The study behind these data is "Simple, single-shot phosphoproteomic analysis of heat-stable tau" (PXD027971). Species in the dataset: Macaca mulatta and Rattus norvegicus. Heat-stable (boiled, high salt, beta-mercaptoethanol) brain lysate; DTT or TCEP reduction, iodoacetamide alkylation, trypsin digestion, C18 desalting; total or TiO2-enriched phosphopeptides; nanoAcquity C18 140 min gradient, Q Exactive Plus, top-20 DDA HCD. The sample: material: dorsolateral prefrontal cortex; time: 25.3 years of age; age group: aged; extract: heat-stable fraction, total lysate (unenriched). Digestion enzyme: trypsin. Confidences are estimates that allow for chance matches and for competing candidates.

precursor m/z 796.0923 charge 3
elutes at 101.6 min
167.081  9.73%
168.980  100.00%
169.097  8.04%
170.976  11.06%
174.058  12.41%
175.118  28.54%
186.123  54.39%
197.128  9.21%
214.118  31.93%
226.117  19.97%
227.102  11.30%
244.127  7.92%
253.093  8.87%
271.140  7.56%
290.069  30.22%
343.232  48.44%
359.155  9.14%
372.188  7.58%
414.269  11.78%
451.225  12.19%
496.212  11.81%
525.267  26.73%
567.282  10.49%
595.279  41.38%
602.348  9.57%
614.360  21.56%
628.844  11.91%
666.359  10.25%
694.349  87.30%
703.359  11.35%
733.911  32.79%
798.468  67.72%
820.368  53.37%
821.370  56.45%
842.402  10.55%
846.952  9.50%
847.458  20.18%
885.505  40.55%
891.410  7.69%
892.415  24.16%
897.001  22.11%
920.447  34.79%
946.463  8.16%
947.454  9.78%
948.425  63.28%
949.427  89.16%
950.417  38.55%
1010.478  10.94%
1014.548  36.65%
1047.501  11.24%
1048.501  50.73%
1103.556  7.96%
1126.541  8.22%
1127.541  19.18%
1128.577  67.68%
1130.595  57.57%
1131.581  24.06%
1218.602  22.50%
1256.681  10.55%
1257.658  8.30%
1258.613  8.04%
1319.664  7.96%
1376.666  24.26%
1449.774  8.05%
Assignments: {"226.12": "b2-H2O", "227.10": "b2-NH3", "244.13": "b2", "343.23": "y3", "359.16": "b3", "372.19": "internal-KNE", "414.27": "y4", "451.23": "internal-DHVV", "496.21": "b4", "567.28": "a5", "595.28": "b5", "602.35": "y6", "628.84": "y12^2", "694.35": "b6", "733.91": "y14^2", "798.47": "y8", "846.95": "y16^2", "885.51": "y9", "920.45": "b8", "1014.55": "y10", "1128.58": "y11", "1256.68": "y12", "1449.77": "y14-NH3"}
Leading candidate: DKDHVVPEPLKNESPVTSAPVK
How sure: 99%
PTMs: none
Monoisotopic mass: 2385.2540 Da
Precursor error: +0.5 ppm
Intensity explained: 37%
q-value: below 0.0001